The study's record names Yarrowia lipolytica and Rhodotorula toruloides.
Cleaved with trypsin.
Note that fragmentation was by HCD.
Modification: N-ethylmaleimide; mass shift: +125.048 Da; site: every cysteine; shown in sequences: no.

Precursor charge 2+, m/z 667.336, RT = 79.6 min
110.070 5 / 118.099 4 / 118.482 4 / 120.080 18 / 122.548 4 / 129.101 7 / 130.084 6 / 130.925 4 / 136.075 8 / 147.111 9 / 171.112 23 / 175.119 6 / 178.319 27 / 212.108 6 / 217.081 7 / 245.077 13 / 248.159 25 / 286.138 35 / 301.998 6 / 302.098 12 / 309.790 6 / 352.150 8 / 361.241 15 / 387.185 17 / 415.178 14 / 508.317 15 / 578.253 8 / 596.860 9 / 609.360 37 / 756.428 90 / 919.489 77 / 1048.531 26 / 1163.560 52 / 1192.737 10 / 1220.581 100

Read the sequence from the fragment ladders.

The precursor is at m/z 667.336, its charge is 2+, and its neutral mass is 1332.657 Da.

y series, C-terminal end first, starting from the mass of water plus a proton (19.018):
y1 147.111: +128.093 = K
y2 248.159: +101.048 = T
y3 361.241: +113.082 = L/I
y4 508.317: +147.076 = F
y5 609.360: +101.043 = T
y6 756.428: +147.068 = F
y7 919.489: +163.061 = Y
y8 1048.531: +129.042 = E
y9 1163.560: +115.029 = D
y10 1220.581: +57.021 = G
What is left from the last y ion to MH+: 113.08 = L/I

In the b series, reading runs from the N-terminus and begins at a proton (1.007):
b2 171.112: +170.105 = possibly A + V, or G + L/I
b3 286.138: +115.026 = D
b4 415.178: +129.040 = E
b5 578.253: +163.075 = Y

LGDEYFTFLTK is the matched peptide, and its calculated mass is 1332.660 Da. These steps cannot tell L from I.

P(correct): 99%
Fragment annotation: F immonium at 120.080, y(1)-H2O at 129.101, y(1)-NH3 at 130.084, Y immonium at 136.075, y(1) at 147.111, b(2) at 171.112, int. DE-CO at 217.081, int. DE at 245.077, y(2) at 248.159, b(3) at 286.138, int. GDE at 302.098, y(3) at 361.241, a(4) at 387.185, b(4) at 415.178, y(4) at 508.317, b(5) at 578.253, y(5) at 609.360, y(6) at 756.428, y(7) at 919.489, y(8) at 1048.531, y(9) at 1163.560, y(10) at 1220.581